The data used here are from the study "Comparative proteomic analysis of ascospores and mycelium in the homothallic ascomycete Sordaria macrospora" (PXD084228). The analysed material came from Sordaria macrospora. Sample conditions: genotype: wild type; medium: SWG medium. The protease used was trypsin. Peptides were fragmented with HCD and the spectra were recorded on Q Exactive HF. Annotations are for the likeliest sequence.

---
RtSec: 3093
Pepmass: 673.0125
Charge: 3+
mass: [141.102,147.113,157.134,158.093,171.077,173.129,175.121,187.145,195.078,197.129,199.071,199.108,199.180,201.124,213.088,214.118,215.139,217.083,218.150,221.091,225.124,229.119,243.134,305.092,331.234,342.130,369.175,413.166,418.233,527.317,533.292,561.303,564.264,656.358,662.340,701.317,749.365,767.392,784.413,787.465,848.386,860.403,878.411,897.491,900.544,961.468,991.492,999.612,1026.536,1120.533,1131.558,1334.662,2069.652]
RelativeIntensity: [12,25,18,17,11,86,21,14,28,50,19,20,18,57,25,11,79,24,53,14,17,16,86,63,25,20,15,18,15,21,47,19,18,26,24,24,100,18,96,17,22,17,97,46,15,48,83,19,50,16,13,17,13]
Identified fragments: {"y7": 749.365, "y8": 878.411, "b7": 784.413, "LE internal": 243.134, "y9": 991.492, "LE-CO internal": 215.139, "y2-NH3": 201.124, "y2": 218.150, "b9": 1026.536, "y5": 533.292, "b8": 897.491, "b6": 656.358, "y1": 147.113, "y3": 331.234, "ES internal": 217.083, "y6": 662.340, "b5": 527.317, "b4-NH3++": 199.108, "b10-H2O++": 561.303, "ES-H2O internal": 199.071, "b7-NH3": 767.392, "y8-H2O": 860.403, "LE-H2O internal": 225.124, "y10": 1120.533, "LN[Deamidated] internal": 229.119}
Possible peptides:
1) KLN[Deamidated]GLEQLELESESDLAK (0.95)
Modifications: deamidation on N3 | Elemental formula: C86H145N21O34 | Calculated monoisotopic mass: 2016.0263 Da | Precursor error: -5.3 ppm | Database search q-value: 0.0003